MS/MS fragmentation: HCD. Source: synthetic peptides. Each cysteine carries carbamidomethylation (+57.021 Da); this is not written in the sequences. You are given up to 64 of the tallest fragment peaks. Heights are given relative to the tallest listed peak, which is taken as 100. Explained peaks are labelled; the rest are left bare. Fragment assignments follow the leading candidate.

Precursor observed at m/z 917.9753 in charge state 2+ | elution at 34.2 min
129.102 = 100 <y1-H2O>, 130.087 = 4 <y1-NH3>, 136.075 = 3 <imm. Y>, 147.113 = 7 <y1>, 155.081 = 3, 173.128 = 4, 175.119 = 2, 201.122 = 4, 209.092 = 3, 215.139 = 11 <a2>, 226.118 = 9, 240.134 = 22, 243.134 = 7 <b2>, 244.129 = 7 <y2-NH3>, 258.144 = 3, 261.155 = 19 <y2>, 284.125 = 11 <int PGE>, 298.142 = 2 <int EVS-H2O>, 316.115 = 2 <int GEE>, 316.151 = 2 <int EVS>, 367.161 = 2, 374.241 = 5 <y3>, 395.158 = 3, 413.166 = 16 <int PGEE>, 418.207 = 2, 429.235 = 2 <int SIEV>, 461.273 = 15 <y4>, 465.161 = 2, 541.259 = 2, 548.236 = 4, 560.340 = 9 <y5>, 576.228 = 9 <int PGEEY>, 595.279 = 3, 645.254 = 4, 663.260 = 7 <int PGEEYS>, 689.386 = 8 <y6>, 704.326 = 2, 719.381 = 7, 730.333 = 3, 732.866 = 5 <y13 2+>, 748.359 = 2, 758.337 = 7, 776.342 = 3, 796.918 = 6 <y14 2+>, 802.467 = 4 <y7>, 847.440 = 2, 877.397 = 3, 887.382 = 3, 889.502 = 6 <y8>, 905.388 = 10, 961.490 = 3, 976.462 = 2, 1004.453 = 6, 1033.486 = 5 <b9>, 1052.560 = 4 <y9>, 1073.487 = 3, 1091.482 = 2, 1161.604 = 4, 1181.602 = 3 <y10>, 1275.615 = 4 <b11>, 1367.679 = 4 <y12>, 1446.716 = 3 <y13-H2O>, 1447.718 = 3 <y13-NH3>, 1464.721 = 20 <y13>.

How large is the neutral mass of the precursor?
Take the m/z, subtract 1.00728, multiply what remains by 2, and you get 1833.936 Da.

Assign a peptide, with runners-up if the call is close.
1. LEKPGEEYSIEVSLNK - 0.99

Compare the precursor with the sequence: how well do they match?
The computed m/z is 917.9753; the error is therefore 0.0 ppm.

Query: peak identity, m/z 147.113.
The peak at m/z 147.113 comes from y1, that is, the last residue (K), charge 1+.

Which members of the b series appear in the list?
b2, b9 and b11.

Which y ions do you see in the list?
y1, y2, y3, y4, y5, y6, y7, y8, y9, y10, y12, y13 and y14.